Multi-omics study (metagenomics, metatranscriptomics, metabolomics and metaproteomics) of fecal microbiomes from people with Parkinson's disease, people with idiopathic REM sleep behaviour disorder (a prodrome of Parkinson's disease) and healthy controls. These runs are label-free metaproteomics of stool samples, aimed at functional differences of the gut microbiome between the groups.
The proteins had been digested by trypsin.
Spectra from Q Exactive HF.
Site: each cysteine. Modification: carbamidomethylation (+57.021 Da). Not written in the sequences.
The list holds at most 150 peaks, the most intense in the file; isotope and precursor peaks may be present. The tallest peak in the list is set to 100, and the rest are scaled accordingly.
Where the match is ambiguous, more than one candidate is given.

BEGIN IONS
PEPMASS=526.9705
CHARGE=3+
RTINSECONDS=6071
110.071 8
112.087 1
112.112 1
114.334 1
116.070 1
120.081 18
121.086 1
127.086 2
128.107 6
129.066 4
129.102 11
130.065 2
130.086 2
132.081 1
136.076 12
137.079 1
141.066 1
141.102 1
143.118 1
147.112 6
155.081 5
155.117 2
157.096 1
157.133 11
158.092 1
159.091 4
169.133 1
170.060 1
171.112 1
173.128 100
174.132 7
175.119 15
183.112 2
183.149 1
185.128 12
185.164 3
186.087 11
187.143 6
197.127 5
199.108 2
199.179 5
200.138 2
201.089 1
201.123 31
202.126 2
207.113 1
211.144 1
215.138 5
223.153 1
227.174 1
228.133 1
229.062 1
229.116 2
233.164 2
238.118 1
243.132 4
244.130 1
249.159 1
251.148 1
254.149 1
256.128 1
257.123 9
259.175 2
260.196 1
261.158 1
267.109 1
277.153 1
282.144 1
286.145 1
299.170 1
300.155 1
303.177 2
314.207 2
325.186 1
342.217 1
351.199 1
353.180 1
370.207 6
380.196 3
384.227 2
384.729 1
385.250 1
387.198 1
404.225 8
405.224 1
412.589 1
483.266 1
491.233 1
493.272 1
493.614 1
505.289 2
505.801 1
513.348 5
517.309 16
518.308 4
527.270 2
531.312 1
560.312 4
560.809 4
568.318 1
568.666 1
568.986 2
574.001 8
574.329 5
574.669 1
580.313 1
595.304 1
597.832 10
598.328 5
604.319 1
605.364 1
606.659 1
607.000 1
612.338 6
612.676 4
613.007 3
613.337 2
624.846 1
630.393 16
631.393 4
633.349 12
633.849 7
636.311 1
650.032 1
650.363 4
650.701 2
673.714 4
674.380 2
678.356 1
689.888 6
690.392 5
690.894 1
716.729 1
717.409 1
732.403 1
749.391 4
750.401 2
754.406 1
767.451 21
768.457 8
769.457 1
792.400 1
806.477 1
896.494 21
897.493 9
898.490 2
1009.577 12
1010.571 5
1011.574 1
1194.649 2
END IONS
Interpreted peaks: 110.071 (Imm-H), 112.087 (Imm-R-NH3), 129.066 (int AG), 157.133 (int LA-CO), 158.092 (y1-NH3+), 173.128 (a2+), 174.132 (a2+ iso1), 175.119 (y1+), 183.112 (b2-H2O+), 185.128 (int LA), 186.087 (int GQ), 187.143 (int LT-CO), 197.127 (int LT-H2O), 199.179 (int IL-CO), 201.123 (b2+), 202.126 (b2+ iso1), 215.138 (int LT), 223.153 (int HI-CO), 227.174 (int IL), 243.132 (int IE), 251.148 (int HI), 257.123 (int AGQ), 267.109 (int EH), 299.170 (int GQI), 303.177 (y2+), 314.207 (b3+), 370.207 (int LAGQ), 384.227 (y6++), 384.729 (y6++ iso1), 387.198 (y3-NH3+), 404.225 (y3+), 405.224 (y3+ iso1), 493.272 (int IEHI), 505.289 (y8++), 517.309 (y4+), 518.308 (y4+ iso1), 560.312 (y9-H2O++), 560.809 (y9-NH3++), 597.832 (y10++), 598.328 (y10++ iso1), 630.393 (y5+), 631.393 (y5+ iso1), 633.349 (y11++), 633.849 (y11++ iso1), 689.888 (y12++), 690.392 (y12++ iso1), 690.894 (y12++ iso2), 767.451 (y6+), 768.457 (y6+ iso1), 769.457 (y6+ iso2), 896.494 (y7+), 897.493 (y7+ iso1), 898.490 (y7+ iso2), 1009.577 (y8+), 1194.649 (y10+)
Possible sequences:
1) TVLAGQIEHILTQR (firm)
Modifications: none
Formula: C69H119N21O21
Theoretical neutral mass: 1577.8889 Da
Mass error: +0.5 ppm
Backbone bonds with an ion: 11 of 13
Measured neutral mass: 1577.890 Da
Residues the ladder does not order: T1-V2, G5-Q6